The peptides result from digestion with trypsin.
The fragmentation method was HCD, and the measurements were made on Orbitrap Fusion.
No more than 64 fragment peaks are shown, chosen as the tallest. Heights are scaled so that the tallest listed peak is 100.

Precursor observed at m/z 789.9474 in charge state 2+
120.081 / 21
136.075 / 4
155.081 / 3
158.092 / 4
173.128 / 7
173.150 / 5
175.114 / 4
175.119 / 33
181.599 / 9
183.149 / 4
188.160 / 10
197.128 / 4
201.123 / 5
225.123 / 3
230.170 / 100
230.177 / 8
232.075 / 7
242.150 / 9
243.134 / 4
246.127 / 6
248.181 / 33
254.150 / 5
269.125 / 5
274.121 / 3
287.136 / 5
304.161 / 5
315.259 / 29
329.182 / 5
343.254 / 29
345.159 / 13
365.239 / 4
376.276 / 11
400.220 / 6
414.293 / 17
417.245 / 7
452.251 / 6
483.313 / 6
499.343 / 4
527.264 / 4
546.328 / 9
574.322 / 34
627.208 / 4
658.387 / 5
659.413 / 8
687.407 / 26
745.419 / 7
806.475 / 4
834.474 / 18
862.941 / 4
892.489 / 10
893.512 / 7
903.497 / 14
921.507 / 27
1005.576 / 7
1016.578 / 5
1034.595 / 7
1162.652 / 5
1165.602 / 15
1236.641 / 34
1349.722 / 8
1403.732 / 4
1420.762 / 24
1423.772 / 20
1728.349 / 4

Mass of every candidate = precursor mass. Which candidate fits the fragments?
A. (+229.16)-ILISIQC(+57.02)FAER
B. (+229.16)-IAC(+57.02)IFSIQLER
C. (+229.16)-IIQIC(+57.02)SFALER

Choice B, (+229.16)-IAC(+57.02)IFSIQLER.

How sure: 99%
Peaks accounted for:
* 175.119 = y_1
* 304.161 = y_2
* 417.245 = y_3
* 658.387 = y_5
* 745.419 = y_6
* 892.489 = y_7
* 1005.576 = y_8
* 1165.602 = y_9
* 1236.641 = y_10
* 343.254 = b_1
* 414.293 = b_2
* 574.322 = b_3
* 687.407 = b_4
* 834.474 = b_5
* 921.507 = b_6
* 1034.595 = b_7
* 1162.652 = b_8
* 158.092 = y_1-NH3
* 287.136 = y_2-NH3
* 400.220 = y_3-NH3
* 903.497 = b_6-H2O
* 1016.578 = b_7-H2O
* 315.259 = a_1
* 546.328 = a_3
* 659.413 = a_4
* 806.475 = a_5
* 893.512 = a_6
* 173.128 = SI-CO internal
* 201.123 = SI internal
* 225.123 = LE-H2O internal
* 232.075 = AC(+57.02) internal
* 242.150 = IQ internal
* 243.134 = LE internal
* 246.127 = C(+57.02)I-CO internal
* 274.121 = C(+57.02)I internal
* 329.182 = SIQ internal
* 345.159 = AC(+57.02)I internal
* 120.081 = Imm-F
* 230.170 = cleaved tag